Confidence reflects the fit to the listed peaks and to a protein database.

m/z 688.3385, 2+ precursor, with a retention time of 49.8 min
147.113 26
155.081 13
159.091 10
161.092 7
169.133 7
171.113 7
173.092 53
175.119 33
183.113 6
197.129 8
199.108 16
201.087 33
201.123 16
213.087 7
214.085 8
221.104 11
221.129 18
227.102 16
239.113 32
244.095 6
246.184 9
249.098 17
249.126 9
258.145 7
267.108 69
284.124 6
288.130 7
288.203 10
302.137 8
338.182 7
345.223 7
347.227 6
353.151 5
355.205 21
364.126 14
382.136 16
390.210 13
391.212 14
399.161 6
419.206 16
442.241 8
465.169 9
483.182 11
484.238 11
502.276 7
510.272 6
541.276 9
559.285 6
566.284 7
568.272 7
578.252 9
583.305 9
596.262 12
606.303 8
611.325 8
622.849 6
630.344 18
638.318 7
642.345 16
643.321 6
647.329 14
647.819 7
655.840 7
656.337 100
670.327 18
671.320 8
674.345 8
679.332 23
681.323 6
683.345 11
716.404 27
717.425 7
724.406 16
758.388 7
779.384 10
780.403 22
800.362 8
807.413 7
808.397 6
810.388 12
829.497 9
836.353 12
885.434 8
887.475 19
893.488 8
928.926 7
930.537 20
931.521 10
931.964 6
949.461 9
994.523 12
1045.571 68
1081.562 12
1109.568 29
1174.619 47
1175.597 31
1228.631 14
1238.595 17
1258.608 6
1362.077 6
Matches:
1. HEDTLTLFPM(ox)R	99%
Molecular formula: C60H94N16O19S | Calculated monoisotopic mass: 1374.6602 Da | Precursor error: +1.6 ppm | Matched intensity: 42% | Protein match: Coagulation factor V (F5, O88783) | Protein's organism: Mus musculus | Precursor neutral mass: 1374.662 Da | Order taken from the database: T6-L7, P9-M10
Fragment ions:
175.119	y1
239.113	a2
249.098	b2-H2O
267.108	b2
355.205	y3-CH4SO
364.126	b3-H2O
382.136	b3
419.206	y3
465.169	b4-H2O
483.182	b4
502.276	y4-CH4SO
566.284	y4
568.272	a5
578.252	b5-H2O
596.262	b5
656.337	prec-CH4SO²⁺
679.332	prec-H2O²⁺
716.404	y6-CH4SO
780.403	y6
810.388	b7
893.488	y7
930.537	y8-CH4SO
994.523	y8
1045.571	y9-CH4SO
1109.568	y9
1238.595	y10

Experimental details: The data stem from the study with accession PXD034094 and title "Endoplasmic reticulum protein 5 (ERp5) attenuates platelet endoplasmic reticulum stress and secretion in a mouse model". Sampled organism(s): Mus musculus. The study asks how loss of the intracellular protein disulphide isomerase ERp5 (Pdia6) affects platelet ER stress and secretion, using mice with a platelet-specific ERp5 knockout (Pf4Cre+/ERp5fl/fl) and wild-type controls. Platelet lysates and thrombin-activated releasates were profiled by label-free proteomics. Digestion of the proteins employed trypsin. Run on Q Exactive HF, fragmented with HCD.